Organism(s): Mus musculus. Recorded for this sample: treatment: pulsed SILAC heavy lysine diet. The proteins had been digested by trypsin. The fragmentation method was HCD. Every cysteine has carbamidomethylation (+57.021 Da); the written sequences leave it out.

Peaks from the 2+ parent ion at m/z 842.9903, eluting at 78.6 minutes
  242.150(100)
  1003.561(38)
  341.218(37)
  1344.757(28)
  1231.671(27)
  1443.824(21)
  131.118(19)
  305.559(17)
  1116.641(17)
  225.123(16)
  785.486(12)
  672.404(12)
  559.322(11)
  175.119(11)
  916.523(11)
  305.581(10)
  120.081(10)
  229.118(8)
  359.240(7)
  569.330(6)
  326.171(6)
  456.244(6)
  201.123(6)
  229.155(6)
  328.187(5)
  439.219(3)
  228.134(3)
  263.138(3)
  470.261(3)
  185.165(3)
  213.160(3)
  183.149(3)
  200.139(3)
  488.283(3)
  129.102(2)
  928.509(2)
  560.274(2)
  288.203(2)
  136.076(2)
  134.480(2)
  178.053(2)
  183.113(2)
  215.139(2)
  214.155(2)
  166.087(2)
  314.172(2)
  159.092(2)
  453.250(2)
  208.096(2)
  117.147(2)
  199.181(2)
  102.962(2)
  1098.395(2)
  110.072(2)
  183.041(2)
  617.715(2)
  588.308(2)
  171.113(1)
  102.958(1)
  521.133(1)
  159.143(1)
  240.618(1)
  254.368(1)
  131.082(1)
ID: IQVIDISMILAEAIR
Estimated confidence: high, 85%
Alternatives: IQVIDIAM(+15.99)ILAEAIR - very low, 15%
More than one peptide fits the precursor and some of the fragments.
Mods: none | Chemical formula: C75H133N19O22S | Calculated monoisotopic mass: 1683.9593 Da | Error: +4.0 ppm | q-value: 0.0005 | Neutral mass: 1683.966 Da | Order not shown by the fragments: I1-Q2
Labelled peaks (best match): b2 242.150, y9 1003.561, b3 341.218, y12 1344.757, y11 1231.671, y13 1443.824, y10 1116.641, b2-NH3 225.123, y7 785.486, y6 672.404, y5 559.322, y1 175.119, y8 916.523, ID internal 229.118, y3 359.240, b5 569.330, QVID internal 456.244, IS internal 201.123, VID internal 328.187, QV internal 228.134, VI-CO internal 185.165, VI internal 213.160, QV-CO internal 200.139, y4 488.283, y2 288.203, IS-H2O internal 183.113, a2 214.155, LAE internal 314.172